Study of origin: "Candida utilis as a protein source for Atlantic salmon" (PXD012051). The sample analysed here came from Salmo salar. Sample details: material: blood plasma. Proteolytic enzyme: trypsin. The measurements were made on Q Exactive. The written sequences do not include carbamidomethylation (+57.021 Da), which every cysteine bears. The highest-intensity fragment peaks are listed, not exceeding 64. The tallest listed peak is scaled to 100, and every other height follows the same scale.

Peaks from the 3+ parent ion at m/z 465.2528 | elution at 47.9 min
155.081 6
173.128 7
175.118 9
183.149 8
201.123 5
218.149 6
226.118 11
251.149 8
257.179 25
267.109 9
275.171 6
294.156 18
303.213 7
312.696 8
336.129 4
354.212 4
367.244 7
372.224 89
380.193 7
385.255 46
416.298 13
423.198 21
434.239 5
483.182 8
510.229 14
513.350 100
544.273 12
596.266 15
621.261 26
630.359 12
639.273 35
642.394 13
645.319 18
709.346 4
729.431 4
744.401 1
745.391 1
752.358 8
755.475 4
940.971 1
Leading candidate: (carb)-LHESELEPIRK (fairly high, 90%)
Molecular formula: C60H100N18O20; Calculated mass: 1392.7361 Da; Share of listed intensity explained: 52%; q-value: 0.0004; Neutral mass: 1392.737 Da
Peak labels: y4++ (257.179), internal-HE (267.109), b2 (294.156), y2 (303.213), y5-H2O++ (312.696), internal-PIR (367.244), y3 (416.298), b3 (423.198), internal-HESE (483.182), b4 (510.229), y4 (513.350), b5-H2O (621.261), b5 (639.273), y5 (642.394), b6 (752.358), y6 (755.475)